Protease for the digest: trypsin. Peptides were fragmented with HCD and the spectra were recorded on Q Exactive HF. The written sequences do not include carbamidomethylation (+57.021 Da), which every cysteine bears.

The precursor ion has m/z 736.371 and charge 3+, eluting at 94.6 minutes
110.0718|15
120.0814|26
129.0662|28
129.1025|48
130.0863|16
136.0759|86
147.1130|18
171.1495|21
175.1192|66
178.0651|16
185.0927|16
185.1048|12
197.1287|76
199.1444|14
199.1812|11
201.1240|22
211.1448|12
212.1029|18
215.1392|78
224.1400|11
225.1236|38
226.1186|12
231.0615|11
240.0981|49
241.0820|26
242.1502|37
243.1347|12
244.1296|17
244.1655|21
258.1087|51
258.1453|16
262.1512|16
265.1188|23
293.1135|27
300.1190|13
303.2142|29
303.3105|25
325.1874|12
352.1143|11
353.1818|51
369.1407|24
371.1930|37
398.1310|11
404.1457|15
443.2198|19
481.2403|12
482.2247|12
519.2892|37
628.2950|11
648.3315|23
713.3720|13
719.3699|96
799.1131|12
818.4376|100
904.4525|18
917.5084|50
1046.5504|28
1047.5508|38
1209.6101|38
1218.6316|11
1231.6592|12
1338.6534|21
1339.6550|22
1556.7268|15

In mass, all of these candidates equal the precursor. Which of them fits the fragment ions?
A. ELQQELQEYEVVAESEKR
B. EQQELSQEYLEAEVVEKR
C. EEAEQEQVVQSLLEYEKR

A = ELQQELQEYEVVAESEKR. Compare the matched b and y ions: 13 for A, 4 for B and 3 for C.

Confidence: 99%
Ion assignments:
175.12: y1
303.21: y2
519.29: y4
648.33: y5
719.37: y6
818.44: y7
917.51: y8
1046.55: y9
1209.61: y10
1338.65: y11
243.13: b2
371.19: b3
628.30: b5
225.12: b2-H2O
353.18: b3-H2O
481.24: b4-H2O
482.22: b4-NH3
215.14: a2
171.15: internal VV-CO
199.14: internal VV
240.10: internal QE-H2O
242.15: internal LQ
258.11: internal QE
258.15: internal EK
265.12: internal EY-CO
293.11: internal EY
136.08: immonium Y
1339.66: y11 isotope